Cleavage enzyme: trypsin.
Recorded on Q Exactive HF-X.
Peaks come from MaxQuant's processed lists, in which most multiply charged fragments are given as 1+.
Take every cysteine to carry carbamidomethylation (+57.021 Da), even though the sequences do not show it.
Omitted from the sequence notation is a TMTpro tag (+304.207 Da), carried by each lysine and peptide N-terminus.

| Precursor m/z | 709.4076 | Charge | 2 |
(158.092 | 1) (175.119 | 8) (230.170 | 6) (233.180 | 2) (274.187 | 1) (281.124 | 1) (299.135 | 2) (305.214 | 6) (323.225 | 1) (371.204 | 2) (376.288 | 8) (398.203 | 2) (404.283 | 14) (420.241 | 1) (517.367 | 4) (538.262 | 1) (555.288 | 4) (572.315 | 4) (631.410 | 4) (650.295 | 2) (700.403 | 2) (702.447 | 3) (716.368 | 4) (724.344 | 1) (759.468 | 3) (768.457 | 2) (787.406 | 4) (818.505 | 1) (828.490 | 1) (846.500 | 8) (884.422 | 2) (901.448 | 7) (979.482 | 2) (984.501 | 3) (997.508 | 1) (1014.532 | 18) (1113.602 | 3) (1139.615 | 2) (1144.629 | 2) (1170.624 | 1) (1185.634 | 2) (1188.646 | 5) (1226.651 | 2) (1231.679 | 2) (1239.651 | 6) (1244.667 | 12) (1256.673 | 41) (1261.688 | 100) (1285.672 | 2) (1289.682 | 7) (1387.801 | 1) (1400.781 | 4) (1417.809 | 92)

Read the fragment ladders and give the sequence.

The precursor m/z of 709.4076 at charge 2+ translates to a neutral mass of 1416.801 Da.

Reading from the C-terminal end, the y series starts at water plus a proton (19.018):
y1 175.119: +156.101 = R
y2 274.187: +99.068 = V
y? 572.315: +298.128 = residues left unassigned
y? 716.368: +144.053 = perhaps G + S (order unknown)
y? 787.406: +71.038 = A
y? 901.448: +114.042 = N
y? 1014.532: +113.084 = L/I
Last y -> MH+ (whole peptide): 403.28 = V with the terminal +304.21

Here is the b series, read from the N-terminus and starting from a proton (1.007):
b1 404.283: +403.276 = V with the terminal +304.21
b2 517.367: +113.084 = L/I
b3 631.410: +114.043 = N
b4 702.447: +71.037 = A
b5 759.468: +57.021 = G
b6 846.500: +87.032 = S
b? 1144.629: +298.129 = residues left unassigned
Spacing between the final b ion and MH+ minus water: 255.17 = perhaps R + V (order unknown)

Reading, N- to C-terminus: VLNAGS[gap 298.129]VR (unresolved stretches are given as masses). Mass does not tell L from I, so L stands for either.

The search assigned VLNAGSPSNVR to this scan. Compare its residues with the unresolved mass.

The gap of 298.129 is PSN, calculated 298.128.
Peptide mass: 1416.801 Da (calculated).

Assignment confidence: 99%
Labelled peaks: 158.092 = y1-NH3, 175.119 = y1, 274.187 = y2, 281.124 = int PSN-H2O, 299.135 = int PSN, 305.214 = cleaved tag, 371.204 = y3-NH3, 376.288 = a1, 398.203 = int PSNV, 404.283 = b1, 517.367 = b2, 555.288 = y5-NH3, 572.315 = y5, 631.410 = b3, 700.403 = precursor-H2O^2+, 702.447 = b4, 716.368 = y7, 759.468 = b5, 787.406 = y8, 818.505 = a6, 828.490 = b6-H2O, 846.500 = b6, 884.422 = y9-NH3, 901.448 = y9, 997.508 = y10-NH3, 1014.532 = y10, 1144.629 = b9, 1417.809 = precursor